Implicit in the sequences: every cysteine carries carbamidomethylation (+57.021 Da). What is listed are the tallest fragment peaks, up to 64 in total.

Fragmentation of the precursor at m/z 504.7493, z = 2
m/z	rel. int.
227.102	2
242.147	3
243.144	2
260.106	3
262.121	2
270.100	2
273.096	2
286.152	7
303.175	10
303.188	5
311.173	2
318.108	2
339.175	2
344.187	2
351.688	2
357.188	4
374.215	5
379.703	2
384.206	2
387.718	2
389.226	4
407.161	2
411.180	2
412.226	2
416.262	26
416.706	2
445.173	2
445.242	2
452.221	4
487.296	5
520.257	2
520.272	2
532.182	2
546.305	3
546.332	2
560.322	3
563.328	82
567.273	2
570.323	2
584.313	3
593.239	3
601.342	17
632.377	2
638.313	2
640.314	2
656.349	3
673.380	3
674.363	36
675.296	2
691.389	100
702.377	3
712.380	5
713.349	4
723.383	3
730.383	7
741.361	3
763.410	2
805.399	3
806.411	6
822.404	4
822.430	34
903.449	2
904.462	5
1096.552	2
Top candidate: DAMQFIQR 0.99
PTMs: none | Error: -1.8 ppm | Backbone bonds with an ion: 5 of 7 | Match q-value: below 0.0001 | Protein: Uncharacterized protein PYUK71.03c (SPAPYUK71.03c, Q9UT00) | Protein positions: 112-119 | Precursor neutral mass: 1007.484 Da
Matched peaks:
m/z 303.18: y_2 +QR
m/z 416.26: y_3 +I
m/z 563.33: y_4 +F
m/z 691.39: y_5 +Q
m/z 822.43: y_6 +M
m/z 318.11: b_3 +DAM
m/z 593.24: b_5 +QF
m/z 286.15: y_2-NH3
m/z 546.31: y_4-NH3
m/z 674.36: y_5-NH3
m/z 805.40: y_6-NH3
m/z 260.11: internal-MQ
m/z 520.26: internal-MQFI

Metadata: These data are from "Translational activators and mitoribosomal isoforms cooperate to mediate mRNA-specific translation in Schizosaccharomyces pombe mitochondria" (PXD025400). Taxonomy: Schizosaccharomyces pombe 927. Recorded for this sample: material: mitochondria; extract: anti-cMyc immunoprecipitate. Digestion enzyme: trypsin. The peptides were measured on timsTOF Pro.